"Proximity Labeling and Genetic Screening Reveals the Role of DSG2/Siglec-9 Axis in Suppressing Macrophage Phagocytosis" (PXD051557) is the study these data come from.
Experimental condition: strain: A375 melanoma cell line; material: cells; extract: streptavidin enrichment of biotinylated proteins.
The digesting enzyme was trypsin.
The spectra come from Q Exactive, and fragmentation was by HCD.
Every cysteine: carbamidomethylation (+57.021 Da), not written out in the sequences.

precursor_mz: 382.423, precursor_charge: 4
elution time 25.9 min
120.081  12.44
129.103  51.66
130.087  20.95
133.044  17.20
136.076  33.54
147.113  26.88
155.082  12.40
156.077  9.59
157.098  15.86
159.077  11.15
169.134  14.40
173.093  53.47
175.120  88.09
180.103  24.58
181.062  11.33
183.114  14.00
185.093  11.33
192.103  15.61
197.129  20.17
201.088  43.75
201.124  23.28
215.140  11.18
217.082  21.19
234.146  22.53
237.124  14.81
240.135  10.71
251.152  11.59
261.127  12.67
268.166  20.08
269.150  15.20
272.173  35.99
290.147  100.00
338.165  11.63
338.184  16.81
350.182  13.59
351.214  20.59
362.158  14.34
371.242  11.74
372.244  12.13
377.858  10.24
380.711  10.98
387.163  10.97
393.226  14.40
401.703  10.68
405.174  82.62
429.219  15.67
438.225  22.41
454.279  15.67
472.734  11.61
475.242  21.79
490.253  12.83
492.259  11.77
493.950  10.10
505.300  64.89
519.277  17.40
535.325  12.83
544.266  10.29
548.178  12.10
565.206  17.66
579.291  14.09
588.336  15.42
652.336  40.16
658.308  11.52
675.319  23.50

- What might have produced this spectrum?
  1) AEISHHISSCDDR - 99%

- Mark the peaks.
  133.044 [C(cam) immonium]; 173.093 [a2]; 175.120 [y1]; 201.088 [b2]; 290.147 [y2]; 338.165 [b6 2+]; 338.184 [internal ISH]; 362.158 [internal SHH]; 387.163 [y3-H2O]; 405.174 [y3]; 429.219 [b8-H2O 2+]; 438.225 [b8 2+]; 472.734 [b9-H2O 2+]; 475.242 [internal ISHH]; 548.178 [y4-NH3]; 565.206 [y4]; 675.319 [b6]

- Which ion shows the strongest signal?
  The peak at m/z 290.147 is assigned to y2, which represents the last 2 residues (DR), charge 1+.

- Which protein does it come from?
  Gametocyte-specific factor 1 (GTSF1, Q8WW33), residues 62 to 74.

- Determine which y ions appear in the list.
  y1, y2, y3 and y4.